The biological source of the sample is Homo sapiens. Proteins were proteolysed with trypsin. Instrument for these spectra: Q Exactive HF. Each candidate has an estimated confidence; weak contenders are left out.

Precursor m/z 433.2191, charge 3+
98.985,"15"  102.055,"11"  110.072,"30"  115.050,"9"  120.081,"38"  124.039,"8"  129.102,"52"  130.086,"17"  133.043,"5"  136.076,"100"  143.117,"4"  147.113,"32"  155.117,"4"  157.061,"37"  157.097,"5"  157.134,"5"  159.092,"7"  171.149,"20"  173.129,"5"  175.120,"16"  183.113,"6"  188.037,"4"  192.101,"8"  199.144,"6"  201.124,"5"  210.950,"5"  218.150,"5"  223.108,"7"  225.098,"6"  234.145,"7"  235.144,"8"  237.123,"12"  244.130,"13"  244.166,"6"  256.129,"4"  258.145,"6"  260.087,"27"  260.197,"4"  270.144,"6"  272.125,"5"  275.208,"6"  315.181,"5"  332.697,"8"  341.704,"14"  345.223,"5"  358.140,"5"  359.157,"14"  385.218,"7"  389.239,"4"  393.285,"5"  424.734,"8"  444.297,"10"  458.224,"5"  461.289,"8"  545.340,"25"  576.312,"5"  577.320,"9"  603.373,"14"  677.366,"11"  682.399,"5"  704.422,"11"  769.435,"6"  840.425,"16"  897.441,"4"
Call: (cam)-SDVVYTDWKK (low, 40%); else SD(cam)VVYTDWKK (very low, 30%)
The peaks do not settle the modification site.
Observed mass: 1296.635 Da
Peak identities under the best match:
98.985,"15"[unknown]  102.055,"11"[unknown]  110.072,"30"[unknown]  115.050,"9"[unknown]  120.081,"38"[unknown]  124.039,"8"[unknown]  129.102,"52"[y1-H2O]  130.086,"17"[y1-NH3]  133.043,"5"[unknown]  136.076,"100"[imm Y]  143.117,"4"[unknown]  147.113,"32"[y1]  155.117,"4"[unknown]  157.061,"37"[unknown]  157.097,"5"[unknown]  157.134,"5"[unknown]  159.092,"7"[imm W]  171.149,"20"[unknown]  173.129,"5"[unknown]  175.120,"16"[unknown]  183.113,"6"[unknown]  188.037,"4"[unknown]  192.101,"8"[unknown]  199.144,"6"[unknown]  201.124,"5"[unknown]  210.950,"5"[unknown]  218.150,"5"[unknown]  223.108,"7"[unknown]  225.098,"6"[unknown]  234.145,"7"[unknown]  235.144,"8"[unknown]  237.123,"12"[unknown]  244.130,"13"[unknown]  244.166,"6"[unknown]  256.129,"4"[unknown]  258.145,"6"[unknown]  260.087,"27"[b2]  260.197,"4"[unknown]  270.144,"6"[unknown]  272.125,"5"[unknown]  275.208,"6"[y2]  315.181,"5"[unknown]  332.697,"8"[unknown]  341.704,"14"[unknown]  345.223,"5"[unknown]  358.140,"5"[unknown]  359.157,"14"[b3]  385.218,"7"[unknown]  389.239,"4"[unknown]  393.285,"5"[unknown]  424.734,"8"[unknown]  444.297,"10"[unknown]  458.224,"5"[b4]  461.289,"8"[y3]  545.340,"25"[unknown]  576.312,"5"[y4]  577.320,"9"[unknown]  603.373,"14"[unknown]  677.366,"11"[y5]  682.399,"5"[unknown]  704.422,"11"[unknown]  769.435,"6"[unknown]  840.425,"16"[y6]  897.441,"4"[unknown]